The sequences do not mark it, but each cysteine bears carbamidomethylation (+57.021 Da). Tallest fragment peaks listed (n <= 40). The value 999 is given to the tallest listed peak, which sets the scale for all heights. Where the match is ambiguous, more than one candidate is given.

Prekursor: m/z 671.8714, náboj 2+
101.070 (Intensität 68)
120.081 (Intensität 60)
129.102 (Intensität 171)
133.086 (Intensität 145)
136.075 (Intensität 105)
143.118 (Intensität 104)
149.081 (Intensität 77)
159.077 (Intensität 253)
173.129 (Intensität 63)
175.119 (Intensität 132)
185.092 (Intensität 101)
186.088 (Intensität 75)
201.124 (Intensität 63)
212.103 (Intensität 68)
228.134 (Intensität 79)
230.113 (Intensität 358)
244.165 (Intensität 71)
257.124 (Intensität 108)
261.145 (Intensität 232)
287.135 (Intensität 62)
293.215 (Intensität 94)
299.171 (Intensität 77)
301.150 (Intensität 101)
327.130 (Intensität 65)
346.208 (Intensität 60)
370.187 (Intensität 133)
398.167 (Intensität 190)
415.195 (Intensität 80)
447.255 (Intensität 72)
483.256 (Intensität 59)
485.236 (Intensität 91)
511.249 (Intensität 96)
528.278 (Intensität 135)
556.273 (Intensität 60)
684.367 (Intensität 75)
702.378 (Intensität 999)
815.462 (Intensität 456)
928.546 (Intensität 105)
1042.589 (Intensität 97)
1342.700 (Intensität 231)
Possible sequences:
- SAAANIIPSATGAAK, probability 99%
Modified residues: none; Monoisotopic mass: 1341.7252 Da; Bond coverage: 8 of 14; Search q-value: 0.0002; Neutral mass: 1341.728 Da
What each peak is: 702.378 (y8), 815.462 (y9), 230.113 (b3), 159.077 (b2), 398.167 (b5-NH3), 129.102 (y1-H2O), 528.278 (b6), 257.124 (internal-AAN), 928.546 (y10), 301.150 (b4), 185.092 (internal-PS), 1042.589 (y11), 511.249 (b6-NH3), 485.236 (internal-PSATGA), 415.195 (b5), 228.134 (internal-NI), 299.171 (internal-ANI), 186.088 (internal-AN), 684.367 (y8-H2O), 447.255 (y5), 212.103 (b3-H2O), 201.124 (y2-NH3), 346.208 (y4)

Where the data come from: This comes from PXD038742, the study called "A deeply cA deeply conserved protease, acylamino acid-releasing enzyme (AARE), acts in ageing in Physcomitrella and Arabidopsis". The peptides result from digestion with trypsin. Spectrometer: Q Exactive.